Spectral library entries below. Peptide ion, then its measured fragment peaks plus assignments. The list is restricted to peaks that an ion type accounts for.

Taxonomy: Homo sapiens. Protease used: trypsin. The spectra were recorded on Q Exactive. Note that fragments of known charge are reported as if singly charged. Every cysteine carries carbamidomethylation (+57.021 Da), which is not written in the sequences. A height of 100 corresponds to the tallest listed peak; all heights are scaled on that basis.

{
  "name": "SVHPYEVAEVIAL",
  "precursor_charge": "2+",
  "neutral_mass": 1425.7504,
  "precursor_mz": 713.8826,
  "productMz": [102.056,110.071,132.102,136.076,185.128,203.139,324.165,506.744,812.392,883.421,1012.472,1111.545],
  "y": [28,13,13,18,20,16,10,11,13,16,100,66],
  "label": ["immonium E","immonium H","y1","immonium Y","y2-H2O","y2","b3","b9++","b7","b8","b9","b10"]
}
Confidence in the match: 0.99

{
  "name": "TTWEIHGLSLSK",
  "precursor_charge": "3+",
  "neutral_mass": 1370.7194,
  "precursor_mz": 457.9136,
  "productMz": [102.055,110.071,129.102,130.086,147.113,159.092,175.107,203.103,234.144,258.145,371.215,375.679,427.758,576.807,585.317,604.367,741.425,768.360],
  "y": [8,46,44,100,24,69,31,30,14,7,22,34,11,9,7,30,8,25],
  "label": ["immonium E","immonium H","y1-H2O","y1-NH3","y1","immonium W","a2","b2","y2","int(GLS)","y7++","b6-H2O++","y8++","y10-NH3++","y10++","y6","y7","b6"]
}
Confidence in the match: 0.99